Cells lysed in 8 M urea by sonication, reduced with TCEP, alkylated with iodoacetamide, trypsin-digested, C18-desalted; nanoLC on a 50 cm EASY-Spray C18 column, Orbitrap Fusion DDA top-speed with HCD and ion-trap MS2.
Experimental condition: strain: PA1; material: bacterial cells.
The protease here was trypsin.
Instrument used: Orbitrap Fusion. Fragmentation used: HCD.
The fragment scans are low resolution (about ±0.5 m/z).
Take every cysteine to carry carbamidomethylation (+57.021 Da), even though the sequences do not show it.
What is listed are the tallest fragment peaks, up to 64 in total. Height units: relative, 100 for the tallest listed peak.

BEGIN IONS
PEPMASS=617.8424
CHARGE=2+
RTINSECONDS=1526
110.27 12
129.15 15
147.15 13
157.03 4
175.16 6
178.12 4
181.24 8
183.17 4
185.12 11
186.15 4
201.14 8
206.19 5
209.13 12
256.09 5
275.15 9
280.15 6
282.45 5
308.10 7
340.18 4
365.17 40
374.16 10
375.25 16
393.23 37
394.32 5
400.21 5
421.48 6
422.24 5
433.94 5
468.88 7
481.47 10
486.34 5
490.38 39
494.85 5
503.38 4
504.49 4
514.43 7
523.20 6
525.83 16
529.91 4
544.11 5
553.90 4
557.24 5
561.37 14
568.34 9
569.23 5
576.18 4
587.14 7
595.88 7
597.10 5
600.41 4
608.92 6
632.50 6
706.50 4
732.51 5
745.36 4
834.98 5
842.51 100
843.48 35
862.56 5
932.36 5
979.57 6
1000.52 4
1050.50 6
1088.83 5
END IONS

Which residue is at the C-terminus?
It is lysine (K).

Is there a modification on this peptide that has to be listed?
No.

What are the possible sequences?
{"LAAHPIEEVGAK": "99%"}

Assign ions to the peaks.
129.15: y1-18, 147.15: y1, 185.12: b2, 201.14: y2-17, 256.09: b3, 275.15: y3, 365.17: a4, 374.16: y4, 375.25: b4-18, 393.23: b4, 394.32: b4 isotope, 481.47: y9-18(2+), 486.34: y5-17, 490.38: y9(2+) or b5, 503.38: y5, 525.83: y10(2+), 561.37: y11(2+), 608.92: precursor-18(2+), 732.51: b7, 745.36: y7, 842.51: y8, 843.48: y8 isotope, 979.57: y9, 1050.50: y10

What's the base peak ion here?
You are looking at y8 at m/z 842.51, which corresponds to the last 8 residues (PIEEVGAK), charge 1+.

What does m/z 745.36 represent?
The ion y7 accounts for m/z 745.36: the last 7 residues (IEEVGAK), charge 1+.

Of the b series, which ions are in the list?
b2, b3, b4 and b7.

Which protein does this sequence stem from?
Ketol-acid reductoisomerase (NADP(+)) (ilvC, A9VZF3), residues 309 to 320.